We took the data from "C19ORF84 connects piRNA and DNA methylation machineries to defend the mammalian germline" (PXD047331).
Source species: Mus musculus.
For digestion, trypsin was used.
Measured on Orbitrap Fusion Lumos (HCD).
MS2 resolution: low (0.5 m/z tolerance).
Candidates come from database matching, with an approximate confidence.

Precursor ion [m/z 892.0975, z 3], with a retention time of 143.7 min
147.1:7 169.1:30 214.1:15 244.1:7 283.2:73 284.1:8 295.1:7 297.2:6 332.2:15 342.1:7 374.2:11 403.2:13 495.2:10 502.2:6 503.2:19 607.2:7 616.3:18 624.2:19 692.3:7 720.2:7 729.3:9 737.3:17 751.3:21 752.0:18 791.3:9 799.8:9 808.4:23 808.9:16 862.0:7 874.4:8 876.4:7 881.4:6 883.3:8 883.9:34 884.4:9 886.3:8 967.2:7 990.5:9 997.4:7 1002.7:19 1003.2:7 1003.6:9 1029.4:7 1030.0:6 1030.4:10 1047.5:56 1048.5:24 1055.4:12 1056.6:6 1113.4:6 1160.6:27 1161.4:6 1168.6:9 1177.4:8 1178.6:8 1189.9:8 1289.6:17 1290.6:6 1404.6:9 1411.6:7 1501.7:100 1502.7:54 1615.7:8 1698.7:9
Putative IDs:
* [Acetyl]-AAFAVDPQAPTLGSEPM[Oxidation]M[Oxidation]LGSPTSPK, 0.90
Modifications: acetylation on the N-terminus, oxidation on M17 and oxidation on M18; Molecular formula: C116H184N28O40S2; Monoisotopic mass: 2673.2666 Da; Precursor error: +1.5 ppm; Backbone bonds with an ion: 9 of 25; Observed mass: 2673.271 Da; Order taken from the database: A1-F3, P7-A9, P10-E15, P16-G20, S21-S24
What each peak is: [(147.1, "y1"), (244.1, "y2"), (332.2, "b3"), (403.2, "b4"), (502.2, "b5"), (616.3, "y6"), (881.4, "y17++"), (886.3, "prec-H2O+++"), (1029.4, "y20++"), (1030.4, "b20++"), (1160.6, "y11-NH3"), (1161.4, "y11-NH3 iso1"), (1177.4, "y11"), (1289.6, "y12-NH3"), (1290.6, "y12-NH3 iso1")]